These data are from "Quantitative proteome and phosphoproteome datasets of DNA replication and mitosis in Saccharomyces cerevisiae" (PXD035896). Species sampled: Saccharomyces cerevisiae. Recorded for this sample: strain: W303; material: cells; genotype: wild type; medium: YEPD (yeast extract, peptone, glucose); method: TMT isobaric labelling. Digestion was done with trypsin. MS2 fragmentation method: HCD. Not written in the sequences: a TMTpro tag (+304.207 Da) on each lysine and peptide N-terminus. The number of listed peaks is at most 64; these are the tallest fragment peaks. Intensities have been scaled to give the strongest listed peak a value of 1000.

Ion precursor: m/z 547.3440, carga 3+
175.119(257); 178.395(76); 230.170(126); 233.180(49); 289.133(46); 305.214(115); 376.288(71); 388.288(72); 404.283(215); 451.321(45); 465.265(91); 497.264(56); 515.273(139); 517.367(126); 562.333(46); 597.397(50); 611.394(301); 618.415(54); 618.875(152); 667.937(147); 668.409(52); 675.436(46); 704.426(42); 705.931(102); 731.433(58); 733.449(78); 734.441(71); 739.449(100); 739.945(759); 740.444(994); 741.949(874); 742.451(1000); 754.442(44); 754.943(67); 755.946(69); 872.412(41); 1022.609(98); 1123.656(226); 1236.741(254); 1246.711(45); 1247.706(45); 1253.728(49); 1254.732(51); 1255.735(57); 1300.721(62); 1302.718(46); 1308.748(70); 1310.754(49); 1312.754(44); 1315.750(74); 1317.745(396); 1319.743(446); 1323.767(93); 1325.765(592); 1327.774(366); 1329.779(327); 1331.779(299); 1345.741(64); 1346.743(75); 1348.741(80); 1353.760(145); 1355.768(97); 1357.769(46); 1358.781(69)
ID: VITGNKIMR, 99%
PTMs: only the fixed ones
Formula: C60[13C]14H132N16[15N]4O18S
Monoisotopic mass: 1639.0100 Da
Matched intensity: 20%
Cleavages seen: 7 of 8
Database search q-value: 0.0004
From protein: Small ribosomal subunit protein uS15 (RPS13, P05756)
Location: 65-73
Stretches of unproven order: N5-K6
Peak annotations: 611.394 = b6++, 175.119 = y1, 1236.741 = y8, 1123.656 = y7, 404.283 = b1, 618.875 = y8++, 667.937 = b7++, 517.367 = b2, 305.214 = tag ion, 1022.609 = y6, 376.288 = a1, 618.415 = b3, 675.436 = b4, 562.333 = y7++, 289.133 = y2-NH3